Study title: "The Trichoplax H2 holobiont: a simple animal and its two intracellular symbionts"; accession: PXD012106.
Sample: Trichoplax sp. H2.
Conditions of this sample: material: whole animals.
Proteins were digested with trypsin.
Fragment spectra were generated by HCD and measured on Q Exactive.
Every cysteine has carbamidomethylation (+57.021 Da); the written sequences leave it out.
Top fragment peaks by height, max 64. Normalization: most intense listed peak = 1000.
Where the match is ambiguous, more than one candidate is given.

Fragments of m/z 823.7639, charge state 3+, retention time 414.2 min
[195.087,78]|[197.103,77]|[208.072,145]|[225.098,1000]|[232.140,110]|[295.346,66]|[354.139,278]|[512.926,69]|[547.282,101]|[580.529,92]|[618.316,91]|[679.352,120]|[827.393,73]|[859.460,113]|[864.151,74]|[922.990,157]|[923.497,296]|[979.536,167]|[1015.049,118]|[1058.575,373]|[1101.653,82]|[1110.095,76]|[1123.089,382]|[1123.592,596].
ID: SHESAIQVFLGALEEIERVEGR
Confidence: 90%
Could also be: none
Mass error: +1.6 ppm
Intensity explained: 78%
From protein: Small monomeric GTPase (TRIADDRAFT_53571, B3RPK3)
Protein positions: 151-172
Order not shown by the fragments: S1-H2, Q7-L10, G11-E20, G21-R22
Peak labels:
mz,ion
197.103,a2
225.098,b2
232.140,y2
354.139,b3
679.352,y12²⁺
922.990,y16²⁺
923.497,y16²⁺ iso1
979.536,y17²⁺
1015.049,y18²⁺
1058.575,y19²⁺
1123.089,y20²⁺
1123.592,y20²⁺ iso1